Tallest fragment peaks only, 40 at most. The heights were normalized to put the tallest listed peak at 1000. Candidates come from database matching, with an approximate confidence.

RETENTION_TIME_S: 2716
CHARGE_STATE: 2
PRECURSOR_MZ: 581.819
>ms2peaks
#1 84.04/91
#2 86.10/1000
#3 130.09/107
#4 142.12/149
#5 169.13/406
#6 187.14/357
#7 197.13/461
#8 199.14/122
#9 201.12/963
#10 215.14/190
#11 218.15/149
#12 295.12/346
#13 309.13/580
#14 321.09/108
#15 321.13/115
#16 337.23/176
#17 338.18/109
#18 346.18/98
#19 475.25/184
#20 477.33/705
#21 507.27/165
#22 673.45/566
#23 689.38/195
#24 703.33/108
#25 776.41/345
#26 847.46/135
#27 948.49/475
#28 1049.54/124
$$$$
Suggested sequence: ITTASTLGAEAK
Estimated probability: 99%
Molecular formula: C49H87N13O19
Theoretical neutral mass: 1161.6241 Da
Share of listed intensity explained: 56%
Bond coverage: 7 of 11
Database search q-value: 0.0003
From protein: t-SNARE coiled-coil homology domain-containing protein (CHLRE_13g577500v5, A0A2K3D037)
Organism: Chlamydomonas reinhardtii
Annotation:
218.15,y2
475.25,y5
689.38,y7
776.41,y8
847.46,y9
948.49,y10
1049.54,y11
215.14,b2
130.09,y1-NH3
201.12,y2-NH3
197.13,b2-H2O
187.14,a2
84.04,immonium E-H2O
86.10,immonium L/I

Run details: The sample material stems from Chlamydomonas reinhardtii. Sample details: material: soluble secretome of mating gametes; extract: SDS-PAGE gel slice, tryptic digest. The peptides come from proteins digested with trypsin. Instrument: Orbitrap Fusion.